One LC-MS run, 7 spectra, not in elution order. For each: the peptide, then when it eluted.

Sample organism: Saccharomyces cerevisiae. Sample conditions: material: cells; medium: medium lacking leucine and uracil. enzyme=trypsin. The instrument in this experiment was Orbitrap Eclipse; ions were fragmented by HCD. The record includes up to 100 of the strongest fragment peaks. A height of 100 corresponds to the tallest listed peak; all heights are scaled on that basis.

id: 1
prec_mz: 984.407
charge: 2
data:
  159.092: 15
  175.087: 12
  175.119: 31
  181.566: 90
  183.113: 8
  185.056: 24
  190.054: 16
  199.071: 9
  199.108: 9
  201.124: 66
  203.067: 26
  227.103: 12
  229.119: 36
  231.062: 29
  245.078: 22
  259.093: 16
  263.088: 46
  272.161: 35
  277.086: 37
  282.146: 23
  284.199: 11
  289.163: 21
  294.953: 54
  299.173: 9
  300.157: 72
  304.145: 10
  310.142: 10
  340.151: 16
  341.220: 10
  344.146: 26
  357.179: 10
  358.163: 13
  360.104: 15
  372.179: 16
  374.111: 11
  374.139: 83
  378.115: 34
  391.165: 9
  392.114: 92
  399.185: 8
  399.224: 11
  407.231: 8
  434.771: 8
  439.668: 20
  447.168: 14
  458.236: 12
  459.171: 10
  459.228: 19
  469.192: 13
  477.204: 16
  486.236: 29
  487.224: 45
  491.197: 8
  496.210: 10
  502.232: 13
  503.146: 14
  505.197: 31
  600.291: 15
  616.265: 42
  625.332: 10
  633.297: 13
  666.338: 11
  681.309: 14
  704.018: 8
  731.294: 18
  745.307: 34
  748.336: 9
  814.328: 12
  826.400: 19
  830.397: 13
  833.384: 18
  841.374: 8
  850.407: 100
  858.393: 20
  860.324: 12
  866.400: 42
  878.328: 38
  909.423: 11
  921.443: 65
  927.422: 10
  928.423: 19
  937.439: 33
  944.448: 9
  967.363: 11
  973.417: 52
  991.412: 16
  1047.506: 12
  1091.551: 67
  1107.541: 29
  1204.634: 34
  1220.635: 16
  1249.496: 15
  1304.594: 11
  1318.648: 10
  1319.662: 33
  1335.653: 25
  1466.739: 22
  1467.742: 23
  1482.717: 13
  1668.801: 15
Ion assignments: 263.088 y2; 378.115 y3; 491.197 y4; 277.086 b2; 392.114 b3; 505.197 b4; 731.294 b6; 878.328 b7; 991.412 b8; 1249.496 b10; 245.078 y2-H2O; 360.104 y3-H2O; 814.328 b7-CH4SO; 860.324 b7-H2O; 477.204 a4
What it could be:
1) M[Oxidation]EDLPEM[Oxidation]IEELDIDDE [0.99]
Recorded at 75.8 min

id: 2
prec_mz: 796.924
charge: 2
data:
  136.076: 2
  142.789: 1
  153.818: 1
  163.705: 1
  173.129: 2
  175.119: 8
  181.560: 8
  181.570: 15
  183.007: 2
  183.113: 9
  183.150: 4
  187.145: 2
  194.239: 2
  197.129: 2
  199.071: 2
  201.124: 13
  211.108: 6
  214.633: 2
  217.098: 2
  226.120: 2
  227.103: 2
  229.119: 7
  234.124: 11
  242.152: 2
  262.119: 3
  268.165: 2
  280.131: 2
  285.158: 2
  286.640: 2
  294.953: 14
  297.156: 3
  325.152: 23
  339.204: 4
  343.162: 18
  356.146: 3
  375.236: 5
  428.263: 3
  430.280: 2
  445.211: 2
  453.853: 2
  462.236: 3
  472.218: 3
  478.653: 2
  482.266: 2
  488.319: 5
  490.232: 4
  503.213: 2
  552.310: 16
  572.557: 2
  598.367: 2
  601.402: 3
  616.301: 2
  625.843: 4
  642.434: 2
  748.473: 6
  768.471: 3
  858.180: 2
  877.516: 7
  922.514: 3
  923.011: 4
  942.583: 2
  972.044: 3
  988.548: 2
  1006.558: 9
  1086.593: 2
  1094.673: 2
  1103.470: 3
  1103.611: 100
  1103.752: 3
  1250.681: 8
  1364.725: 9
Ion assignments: 175.119 y1; 375.236 y3; 488.319 y4; 601.402 y5; 748.473 y6; 877.516 y7; 1006.558 y8; 1103.611 y9; 552.310 y9^2; 1250.681 y10; 625.843 y10^2; 1364.725 y11; 229.119 b2; 343.162 b3; 490.232 b4; 988.548 y8-H2O; 1086.593 y9-NH3; 211.108 b2-H2O; 325.152 b3-H2O; 472.218 b4-H2O; 201.124 a2; 462.236 a4; 227.103 int(PE); 234.124 int(NF-CO); 262.119 int(NF); 356.146 int(PEE); 503.213 int(FPEE); 616.301 int(PEEFI)
What it could be:
1) EVNFPEEFILSIR [0.99]
Recorded at 93.0 min

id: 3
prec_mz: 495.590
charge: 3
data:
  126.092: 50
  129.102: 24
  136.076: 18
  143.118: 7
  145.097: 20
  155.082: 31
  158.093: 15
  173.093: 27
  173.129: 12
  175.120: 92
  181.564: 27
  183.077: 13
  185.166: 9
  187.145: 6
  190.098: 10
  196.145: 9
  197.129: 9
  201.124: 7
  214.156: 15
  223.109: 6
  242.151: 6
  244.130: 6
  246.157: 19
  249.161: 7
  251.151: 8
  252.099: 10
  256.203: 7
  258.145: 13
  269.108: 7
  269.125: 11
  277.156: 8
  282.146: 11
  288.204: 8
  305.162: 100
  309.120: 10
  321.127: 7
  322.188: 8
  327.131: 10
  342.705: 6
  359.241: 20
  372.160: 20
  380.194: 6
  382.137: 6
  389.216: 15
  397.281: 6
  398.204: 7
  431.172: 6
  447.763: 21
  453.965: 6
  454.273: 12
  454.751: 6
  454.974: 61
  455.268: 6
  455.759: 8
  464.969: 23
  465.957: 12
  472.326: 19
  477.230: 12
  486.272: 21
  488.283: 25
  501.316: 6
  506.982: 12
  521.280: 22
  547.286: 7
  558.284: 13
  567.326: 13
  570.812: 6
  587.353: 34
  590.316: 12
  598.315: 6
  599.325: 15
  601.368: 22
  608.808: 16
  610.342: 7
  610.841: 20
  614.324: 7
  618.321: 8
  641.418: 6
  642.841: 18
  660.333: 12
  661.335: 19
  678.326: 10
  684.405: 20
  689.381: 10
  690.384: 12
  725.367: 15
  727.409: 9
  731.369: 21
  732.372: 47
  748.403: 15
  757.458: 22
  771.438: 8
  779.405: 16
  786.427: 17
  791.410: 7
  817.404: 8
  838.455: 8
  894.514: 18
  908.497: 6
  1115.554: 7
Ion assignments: 175.120 y1; 246.157 y2; 359.241 y3; 472.326 y4; 587.353 y5; 757.458 y6; 894.514 y7; 447.763 y7^2; 521.280 y8^2; 570.812 y9^2; 599.325 y10^2; 642.841 y11^2; 158.093 y1-NH3; 567.326 y10-CH4SO^2; 590.316 y10-H2O^2; 610.841 y11-CH4SO^2; 183.077 b2-H2O; 327.131 b4-H2O; 173.093 a2; 244.130 int(SGV); 126.092 K(ac)-NH3 immonium; 143.118 K(ac) immonium
What it could be:
1) EASGVM[Oxidation]HK[Acetyl]DLIAR [0.99]
Recorded at 38.9 min

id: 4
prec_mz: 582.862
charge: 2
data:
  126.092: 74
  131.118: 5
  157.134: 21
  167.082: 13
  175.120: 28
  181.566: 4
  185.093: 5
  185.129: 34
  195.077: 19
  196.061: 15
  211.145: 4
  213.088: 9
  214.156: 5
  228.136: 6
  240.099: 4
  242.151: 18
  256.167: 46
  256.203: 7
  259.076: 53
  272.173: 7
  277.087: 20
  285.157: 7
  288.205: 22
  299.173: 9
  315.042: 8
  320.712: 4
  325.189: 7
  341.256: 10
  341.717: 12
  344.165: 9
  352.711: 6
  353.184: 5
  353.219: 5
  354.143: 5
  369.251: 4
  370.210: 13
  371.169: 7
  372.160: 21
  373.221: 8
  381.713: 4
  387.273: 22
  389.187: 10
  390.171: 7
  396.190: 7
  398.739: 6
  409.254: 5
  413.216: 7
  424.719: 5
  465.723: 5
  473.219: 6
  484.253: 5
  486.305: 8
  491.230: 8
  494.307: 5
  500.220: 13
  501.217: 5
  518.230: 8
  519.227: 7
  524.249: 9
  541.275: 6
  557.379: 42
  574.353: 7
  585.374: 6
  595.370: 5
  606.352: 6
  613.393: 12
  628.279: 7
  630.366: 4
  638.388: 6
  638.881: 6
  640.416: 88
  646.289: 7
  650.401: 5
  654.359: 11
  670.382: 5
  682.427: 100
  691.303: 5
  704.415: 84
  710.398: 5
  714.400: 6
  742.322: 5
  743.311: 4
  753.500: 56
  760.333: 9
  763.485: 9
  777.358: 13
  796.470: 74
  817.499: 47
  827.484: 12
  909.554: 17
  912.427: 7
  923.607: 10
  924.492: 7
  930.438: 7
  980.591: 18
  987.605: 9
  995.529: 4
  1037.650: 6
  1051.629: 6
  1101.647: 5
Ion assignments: 175.120 y1; 272.173 y2; 373.221 y3; 486.305 y4; 585.374 y5; 682.427 y6; 341.717 y6^2; 796.470 y7; 398.739 y7^2; 909.554 y8; 980.591 y9; 1051.629 y10; 185.129 b2; 256.167 b3; 369.251 b4; 157.134 a2; 341.256 a4; 574.353 precursor-NH3^2; 299.173 int(AIN); 325.189 int(INP); 370.210 int(AAIN)
What it could be:
1) LAAINPVLTPR [0.99]
Recorded at 53.0 min

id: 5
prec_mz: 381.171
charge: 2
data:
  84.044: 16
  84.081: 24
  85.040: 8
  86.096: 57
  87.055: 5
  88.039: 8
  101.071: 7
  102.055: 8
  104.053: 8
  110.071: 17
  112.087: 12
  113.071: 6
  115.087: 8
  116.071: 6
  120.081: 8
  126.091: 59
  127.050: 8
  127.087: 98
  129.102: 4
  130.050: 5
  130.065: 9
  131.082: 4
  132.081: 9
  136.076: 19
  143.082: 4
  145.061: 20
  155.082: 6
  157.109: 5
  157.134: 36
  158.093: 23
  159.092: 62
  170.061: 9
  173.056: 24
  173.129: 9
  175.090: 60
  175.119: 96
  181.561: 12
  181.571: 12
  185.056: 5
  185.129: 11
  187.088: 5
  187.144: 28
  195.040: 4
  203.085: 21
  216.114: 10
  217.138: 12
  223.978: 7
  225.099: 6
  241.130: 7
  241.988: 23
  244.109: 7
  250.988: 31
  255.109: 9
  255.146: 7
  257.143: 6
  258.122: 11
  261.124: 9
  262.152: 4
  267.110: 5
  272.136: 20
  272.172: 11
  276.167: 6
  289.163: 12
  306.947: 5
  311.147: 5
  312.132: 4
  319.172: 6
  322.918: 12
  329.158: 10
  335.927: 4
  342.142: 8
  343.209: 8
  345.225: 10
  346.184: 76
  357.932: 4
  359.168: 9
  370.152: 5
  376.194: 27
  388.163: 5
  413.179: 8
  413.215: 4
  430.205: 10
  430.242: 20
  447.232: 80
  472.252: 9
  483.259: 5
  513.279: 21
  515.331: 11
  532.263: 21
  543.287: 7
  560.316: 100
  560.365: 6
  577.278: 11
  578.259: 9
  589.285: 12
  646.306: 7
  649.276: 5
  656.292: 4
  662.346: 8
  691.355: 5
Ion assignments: 175.119 y1; 289.163 y2; 346.184 y3; 532.263 y4; 589.285 y5; 646.306 y6; 173.056 b2; 157.109 y1-H2O; 158.093 y1-NH3; 272.136 y2-NH3; 329.158 y3-NH3; 258.122 y4-NH3^2; 88.039 a1; 145.061 a2; 87.055 N immonium; 112.087 R-NH3 immonium; 159.092 W immonium
What it could be:
1) DGGWGNR [0.99]
Likely co-fragmented peptide: AMLASNR (2+), giving 203.085 b2; 376.194 y3; 447.232 y4; 560.316 y5; 691.355 y6
Recorded at 13.5 min

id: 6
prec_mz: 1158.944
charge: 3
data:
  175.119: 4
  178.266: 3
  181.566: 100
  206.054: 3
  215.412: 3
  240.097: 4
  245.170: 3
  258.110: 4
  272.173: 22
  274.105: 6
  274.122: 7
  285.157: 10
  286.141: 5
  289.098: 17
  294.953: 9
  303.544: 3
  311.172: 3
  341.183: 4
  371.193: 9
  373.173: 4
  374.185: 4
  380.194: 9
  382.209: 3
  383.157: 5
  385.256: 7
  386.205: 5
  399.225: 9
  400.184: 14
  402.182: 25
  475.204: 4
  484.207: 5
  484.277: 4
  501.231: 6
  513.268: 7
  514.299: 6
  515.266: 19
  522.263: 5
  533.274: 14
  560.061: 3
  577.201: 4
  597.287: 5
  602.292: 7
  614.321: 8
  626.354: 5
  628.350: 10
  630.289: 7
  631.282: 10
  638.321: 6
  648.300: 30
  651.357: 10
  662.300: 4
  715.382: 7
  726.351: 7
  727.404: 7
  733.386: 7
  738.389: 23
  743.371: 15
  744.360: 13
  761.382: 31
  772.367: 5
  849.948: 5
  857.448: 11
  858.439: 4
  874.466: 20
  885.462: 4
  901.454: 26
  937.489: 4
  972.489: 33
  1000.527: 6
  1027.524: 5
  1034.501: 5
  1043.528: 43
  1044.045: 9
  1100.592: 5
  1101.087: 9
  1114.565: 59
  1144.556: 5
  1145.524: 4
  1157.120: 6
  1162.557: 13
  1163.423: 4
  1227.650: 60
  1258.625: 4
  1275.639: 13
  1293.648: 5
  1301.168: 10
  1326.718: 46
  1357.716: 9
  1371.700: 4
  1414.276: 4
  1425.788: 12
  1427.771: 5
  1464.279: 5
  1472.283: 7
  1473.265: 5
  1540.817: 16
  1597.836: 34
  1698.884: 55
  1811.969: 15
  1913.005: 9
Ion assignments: 175.119 y1; 272.173 y2; 385.256 y3; 514.299 y4; 651.357 y5; 738.389 y6; 901.454 y7; 972.489 y8; 1043.528 y9; 522.263 y9^2; 1114.565 y10; 1227.650 y11; 1326.718 y12; 1425.788 y13; 1540.817 y14; 1597.836 y15; 1698.884 y16; 849.948 y16^2; 1811.969 y17; 1913.005 y18; 1000.527 y19^2; 1044.045 y20^2; 1100.592 y21^2; 1157.120 y22^2; 1301.168 y24^2; 1357.716 y25^2; 533.274 b4; 648.300 b5; 761.382 b6; 874.466 b7; 1034.501 b8; 1162.557 b9; 1275.639 b10; 638.321 b10^2; 513.268 y9-H2O^2; 515.266 b4-H2O; 630.289 b5-H2O; 743.371 b6-H2O; 744.360 b6-NH3; 857.448 b7-NH3; 1144.556 b9-H2O; 1145.524 b9-NH3; 1258.625 b10-NH3; 1371.700 b11-NH3; 733.386 a6; 274.105 int(TGD); 274.122 int(IC[Carbamidomethyl]); 285.157 int(NK[Acetyl]); 286.141 int(K[Acetyl]D); 289.098 int(C[Carbamidomethyl]Q); 371.193 int(GDVV); 373.173 int(TGDV); 380.194 int(HEL); 386.205 int(TNK[Acetyl]); 399.225 int(K[Acetyl]DI); 400.184 int(NK[Acetyl]D); 402.182 int(IC[Carbamidomethyl]Q); 501.231 int(TNK[Acetyl]D); 1101.087 y21^2 iso1
What it could be:
1) FTNK[Acetyl]DIIC[Carbamidomethyl]QIISSTITGDVVLAAAYSHELPR [0.90]
2) [Acetyl]-FTNKDIIC[Carbamidomethyl]QIISSTITGDVVLAAAYSHELPR [0.10]
Recorded at 109.8 min

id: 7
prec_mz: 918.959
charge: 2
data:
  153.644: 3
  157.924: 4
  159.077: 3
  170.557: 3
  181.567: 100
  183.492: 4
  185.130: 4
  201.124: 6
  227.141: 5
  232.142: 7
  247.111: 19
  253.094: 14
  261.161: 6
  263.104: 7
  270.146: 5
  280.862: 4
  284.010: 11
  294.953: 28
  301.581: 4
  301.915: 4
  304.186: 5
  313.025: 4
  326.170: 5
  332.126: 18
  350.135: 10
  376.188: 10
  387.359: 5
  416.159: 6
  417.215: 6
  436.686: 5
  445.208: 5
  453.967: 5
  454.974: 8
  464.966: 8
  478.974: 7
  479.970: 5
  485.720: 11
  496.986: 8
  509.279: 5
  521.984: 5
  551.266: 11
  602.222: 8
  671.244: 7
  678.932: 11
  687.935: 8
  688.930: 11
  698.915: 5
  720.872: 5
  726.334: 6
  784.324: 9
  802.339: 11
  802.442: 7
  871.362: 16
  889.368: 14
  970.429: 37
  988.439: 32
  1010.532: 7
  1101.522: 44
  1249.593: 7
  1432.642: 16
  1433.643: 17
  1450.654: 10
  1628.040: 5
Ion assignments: 253.094 b2; 416.159 b3; 602.222 b5; 802.339 b7; 889.368 b8; 988.439 b9; 1101.522 b10; 551.266 b10^2; 1450.654 b13; 185.130 y2-H2O; 671.244 b6-H2O; 784.324 b7-H2O; 871.362 b8-H2O; 970.429 b9-H2O; 485.720 b9-H2O^2; 1432.642 b13-H2O; 332.126 int(YGE-H2O); 350.135 int(YGE); 376.188 int(LFD); 1433.643 b13-H2O iso1
What it could be:
1) DHYGESISVLFDSLAAL [0.99]
Recorded at 105.4 min